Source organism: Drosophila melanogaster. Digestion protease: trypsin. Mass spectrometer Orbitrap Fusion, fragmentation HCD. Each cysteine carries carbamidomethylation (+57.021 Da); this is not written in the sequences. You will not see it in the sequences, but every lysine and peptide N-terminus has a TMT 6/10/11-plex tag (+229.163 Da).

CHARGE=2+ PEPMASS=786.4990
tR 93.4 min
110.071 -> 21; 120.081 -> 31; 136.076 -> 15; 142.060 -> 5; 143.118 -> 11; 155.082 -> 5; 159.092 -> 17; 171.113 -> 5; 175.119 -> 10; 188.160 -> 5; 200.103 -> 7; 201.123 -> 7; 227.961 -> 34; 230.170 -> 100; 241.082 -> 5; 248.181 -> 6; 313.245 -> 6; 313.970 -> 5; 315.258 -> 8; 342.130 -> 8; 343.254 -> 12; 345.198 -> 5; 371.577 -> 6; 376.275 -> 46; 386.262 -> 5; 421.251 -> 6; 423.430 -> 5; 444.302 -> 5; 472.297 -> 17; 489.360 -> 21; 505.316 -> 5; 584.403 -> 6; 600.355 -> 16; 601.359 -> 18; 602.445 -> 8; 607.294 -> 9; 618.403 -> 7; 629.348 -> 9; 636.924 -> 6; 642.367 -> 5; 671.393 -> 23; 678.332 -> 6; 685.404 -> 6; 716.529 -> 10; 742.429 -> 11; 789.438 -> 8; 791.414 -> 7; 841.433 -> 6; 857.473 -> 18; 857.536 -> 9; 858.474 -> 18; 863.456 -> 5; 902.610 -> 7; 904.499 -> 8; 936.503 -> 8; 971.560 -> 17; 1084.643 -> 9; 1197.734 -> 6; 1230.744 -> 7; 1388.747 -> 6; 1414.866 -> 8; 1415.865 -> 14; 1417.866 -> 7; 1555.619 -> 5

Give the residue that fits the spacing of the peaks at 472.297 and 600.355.
The match is glutamine (Q): gap 128.058, residue mass 128.059.

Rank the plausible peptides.
LEQAWLLLK, probability 99%

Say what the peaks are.
W immonium 159.092 | cleaved tag 230.170 | a1 315.258 | b1 343.254 | y1 376.275 | a2 444.302 | b2 472.297 | y2 489.360 | b3 600.355 | y3 602.445 | b4 671.393 | b5 857.473 | b5+i 858.474

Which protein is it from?
Alpha-N-acetylglucosaminidase (Naglu, Q9VLL5), residues 507 to 515.